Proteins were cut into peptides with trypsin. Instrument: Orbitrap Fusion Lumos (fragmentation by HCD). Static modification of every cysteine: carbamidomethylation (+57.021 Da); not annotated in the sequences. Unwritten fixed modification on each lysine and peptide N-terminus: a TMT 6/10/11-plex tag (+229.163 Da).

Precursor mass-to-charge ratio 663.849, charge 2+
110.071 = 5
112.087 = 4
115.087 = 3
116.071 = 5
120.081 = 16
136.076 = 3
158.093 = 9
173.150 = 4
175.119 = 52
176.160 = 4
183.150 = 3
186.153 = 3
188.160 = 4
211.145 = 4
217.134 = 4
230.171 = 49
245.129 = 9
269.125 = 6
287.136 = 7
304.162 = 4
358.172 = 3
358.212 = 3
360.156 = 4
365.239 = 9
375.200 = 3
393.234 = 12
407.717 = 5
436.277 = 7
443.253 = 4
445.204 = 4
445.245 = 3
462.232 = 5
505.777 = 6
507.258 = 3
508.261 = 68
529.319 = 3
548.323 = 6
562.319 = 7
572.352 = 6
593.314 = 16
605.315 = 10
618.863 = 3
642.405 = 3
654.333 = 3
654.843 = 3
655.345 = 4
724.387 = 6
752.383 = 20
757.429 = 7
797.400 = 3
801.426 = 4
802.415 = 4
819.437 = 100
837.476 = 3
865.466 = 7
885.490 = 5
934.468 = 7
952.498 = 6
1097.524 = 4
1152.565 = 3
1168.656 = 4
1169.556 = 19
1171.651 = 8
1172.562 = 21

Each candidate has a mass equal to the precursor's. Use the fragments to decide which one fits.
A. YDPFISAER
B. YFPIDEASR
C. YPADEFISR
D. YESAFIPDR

Choice A, YDPFISAER.

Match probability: 0.99
Ions assigned:
- y7, 819.437
- b2, 508.261
- y1, 175.119
- whole tag, 230.171
- b4, 752.383
- Imm-F, 120.081
- b1, 393.234
- b3, 605.315
- internal PF, 245.129
- a1, 365.239
- y1-NH3, 158.093
- y8, 934.468
- y2-NH3, 287.136
- b5, 865.466
- b6, 952.498
- a4, 724.387
- y4, 462.232
- internal PF-CO, 217.134
- Imm-R-NH3, 112.087
- precursor-H2O^2+ isotope, 655.345
- y7-NH3, 802.415
- y7-H2O, 801.426
- internal DPF, 360.156
- y4-NH3, 445.204
- y2, 304.162
- y3-NH3, 358.172
- precursor-H2O^2+, 654.843
- Imm-Y, 136.076
- internal PFI, 358.212
- y3, 375.200
- internal PFIS, 445.245
- a5, 837.476